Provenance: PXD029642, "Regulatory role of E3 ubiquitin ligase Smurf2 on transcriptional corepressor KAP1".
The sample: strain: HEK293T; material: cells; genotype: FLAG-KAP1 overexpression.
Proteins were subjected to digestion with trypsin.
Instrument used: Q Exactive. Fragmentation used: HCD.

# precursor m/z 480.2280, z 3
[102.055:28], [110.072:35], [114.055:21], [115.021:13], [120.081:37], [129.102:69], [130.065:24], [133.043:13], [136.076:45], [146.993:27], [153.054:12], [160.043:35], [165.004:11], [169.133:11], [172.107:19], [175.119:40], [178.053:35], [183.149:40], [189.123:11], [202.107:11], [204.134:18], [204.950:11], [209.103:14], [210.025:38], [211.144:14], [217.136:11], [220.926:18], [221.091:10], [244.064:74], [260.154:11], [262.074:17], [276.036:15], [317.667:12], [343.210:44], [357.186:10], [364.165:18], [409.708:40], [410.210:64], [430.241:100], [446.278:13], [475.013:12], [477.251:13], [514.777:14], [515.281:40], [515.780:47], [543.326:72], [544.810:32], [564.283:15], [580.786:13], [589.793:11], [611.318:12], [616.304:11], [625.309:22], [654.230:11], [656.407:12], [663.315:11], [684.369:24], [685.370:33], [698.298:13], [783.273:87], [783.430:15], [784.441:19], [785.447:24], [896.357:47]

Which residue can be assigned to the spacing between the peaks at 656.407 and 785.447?
The gap comes to 129.040. The residue that fits is glutamate (E), residue mass 129.043.

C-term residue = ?
R = arginine.

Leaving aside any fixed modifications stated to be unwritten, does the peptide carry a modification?
Yes. To report: acetylation on the N-terminus and carbamidomethylation on C5.

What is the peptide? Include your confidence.
[Acetyl]-AENHC[Carbamidomethyl]ELLSPAR, 99%

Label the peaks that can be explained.
y1 (175.12); y3 (343.21); y3(2+) (172.11); y4 (430.24); y5 (543.33); y6 (656.41); y7 (785.45); y11(2+) (663.32); b1 (114.06); b5 (654.23); b6 (783.27); b7 (896.36); y10-H2O(2+) (589.79); imm. E (102.06); imm. H (110.07); imm. C(cam) (133.04)